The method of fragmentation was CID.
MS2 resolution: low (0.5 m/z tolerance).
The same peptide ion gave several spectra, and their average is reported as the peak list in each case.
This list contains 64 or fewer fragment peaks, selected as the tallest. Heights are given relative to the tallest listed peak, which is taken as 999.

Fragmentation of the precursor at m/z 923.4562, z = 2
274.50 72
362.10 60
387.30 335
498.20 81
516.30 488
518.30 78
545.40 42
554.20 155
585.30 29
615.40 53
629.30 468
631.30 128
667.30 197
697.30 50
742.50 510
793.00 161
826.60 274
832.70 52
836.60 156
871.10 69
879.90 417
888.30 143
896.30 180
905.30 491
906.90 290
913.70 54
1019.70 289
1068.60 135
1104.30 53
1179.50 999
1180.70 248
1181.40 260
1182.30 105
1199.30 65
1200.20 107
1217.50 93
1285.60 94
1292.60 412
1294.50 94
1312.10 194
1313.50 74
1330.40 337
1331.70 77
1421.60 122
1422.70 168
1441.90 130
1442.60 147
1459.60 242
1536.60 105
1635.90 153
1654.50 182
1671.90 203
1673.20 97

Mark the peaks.
y3 +IVR 387.30; y4 +E 516.30; y5 +L 629.30; y6 +L 742.50; y7 +Y 905.30; y8 +N 1019.70; y9 +C[+57.0215] 1179.50; y10 +I 1292.60; y11 +E 1421.60; y12 2+ +Y 793.00; y13 2+ +S 836.60; y14 2+ +S 879.90; b5 554.20; b6 +I 667.30; b9 +C[+57.0215]NY 1104.30; b10 +L 1217.50; b11 +L 1330.40; b12 +E 1459.60; y4-H2O 498.20; y14-H2O 2+ 871.10; b10-H2O 1199.30; b11-NH3 1313.50; b12-NH3 1442.60; y13 or b14 1671.90; y9 iso1 1180.70

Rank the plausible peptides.
SSSYEIC[+57.0215]NYLLEIVR
Confidence: 99%
Could also be: none found